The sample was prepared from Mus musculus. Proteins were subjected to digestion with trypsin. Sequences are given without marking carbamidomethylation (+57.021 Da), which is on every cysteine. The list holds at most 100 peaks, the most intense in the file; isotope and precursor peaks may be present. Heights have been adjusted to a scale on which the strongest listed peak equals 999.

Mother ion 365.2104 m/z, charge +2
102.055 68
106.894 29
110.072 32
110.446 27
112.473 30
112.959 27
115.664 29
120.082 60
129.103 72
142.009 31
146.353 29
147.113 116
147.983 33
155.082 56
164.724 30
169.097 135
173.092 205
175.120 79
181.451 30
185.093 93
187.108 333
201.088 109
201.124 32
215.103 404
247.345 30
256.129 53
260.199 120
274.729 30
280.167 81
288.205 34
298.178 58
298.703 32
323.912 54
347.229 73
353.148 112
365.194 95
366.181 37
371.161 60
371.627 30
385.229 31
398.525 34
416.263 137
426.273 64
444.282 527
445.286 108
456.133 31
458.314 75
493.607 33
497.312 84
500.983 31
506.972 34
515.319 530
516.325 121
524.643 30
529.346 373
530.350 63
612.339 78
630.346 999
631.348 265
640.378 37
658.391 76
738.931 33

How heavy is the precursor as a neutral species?
728.406 Da, which is the difference m/z − 1.00728 multiplied by 2.

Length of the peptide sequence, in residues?
It has 7 residues.

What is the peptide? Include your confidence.
VDAPSLK (99%)

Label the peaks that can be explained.
147.113 y1 | 260.199 y2 | 347.229 y3 | 444.282 y4 | 515.319 y5 | 630.346 y6 | 215.103 b2 | 129.103 y1-18 | 426.273 y4-18 | 497.312 y5-18 | 612.339 y6-18 | 187.108 a2 | 169.097 int AP | 185.093 int PS | 201.124 int SL | 256.129 int APS | 280.167 int PSL-18 | 298.178 int PSL | 445.286 y4 13C | 516.325 y5 13C | 631.348 y6 13C

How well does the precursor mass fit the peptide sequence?
Theoretical m/z 365.2107; mass error -0.8 ppm.

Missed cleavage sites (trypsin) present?
No site was missed.